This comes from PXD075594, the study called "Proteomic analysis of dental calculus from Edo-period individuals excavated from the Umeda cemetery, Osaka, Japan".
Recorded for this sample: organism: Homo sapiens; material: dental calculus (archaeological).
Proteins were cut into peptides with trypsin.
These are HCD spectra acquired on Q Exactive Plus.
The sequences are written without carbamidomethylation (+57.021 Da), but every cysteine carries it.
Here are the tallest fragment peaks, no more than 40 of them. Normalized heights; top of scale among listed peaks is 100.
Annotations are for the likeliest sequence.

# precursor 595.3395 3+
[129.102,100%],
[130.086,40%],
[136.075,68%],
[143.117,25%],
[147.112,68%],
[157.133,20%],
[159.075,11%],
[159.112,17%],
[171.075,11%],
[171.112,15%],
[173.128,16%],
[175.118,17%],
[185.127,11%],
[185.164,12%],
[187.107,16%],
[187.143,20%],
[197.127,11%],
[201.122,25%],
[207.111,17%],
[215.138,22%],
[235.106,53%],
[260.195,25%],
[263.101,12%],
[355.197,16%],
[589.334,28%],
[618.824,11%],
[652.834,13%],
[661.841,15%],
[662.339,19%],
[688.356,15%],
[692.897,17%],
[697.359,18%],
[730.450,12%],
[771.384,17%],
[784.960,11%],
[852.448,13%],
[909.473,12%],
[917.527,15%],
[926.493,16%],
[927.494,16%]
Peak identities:
147.11	y1 +K
260.20	y2 +L
187.14	y3 2+ +I
730.45	y7
692.90	y13 2+
784.96	y15 2+ +AI
926.49	b9
129.10	y1-H2O
130.09	y1-NH3
852.45	b8-NH3
909.47	b9-NH3
618.82	b12-NH3 2+
661.84	b13-H2O 2+
662.34	b13-NH3 2+
697.36	b14-H2O 2+
589.33	prec-H2O 3+
927.49	b9 isotope
Shortlist:
1. QSAILRAEGQAQSAILK | highly likely
PTMs: none
Formula: C76H134N24O25
Mass error: +0.8 ppm
Intensity explained: 49%
Backbone bonds with an ion: 7 of 16
Measured neutral mass: 1782.997 Da
Order not shown by the fragments: Q1-S2, A3-I4, L5-G9, A11-A14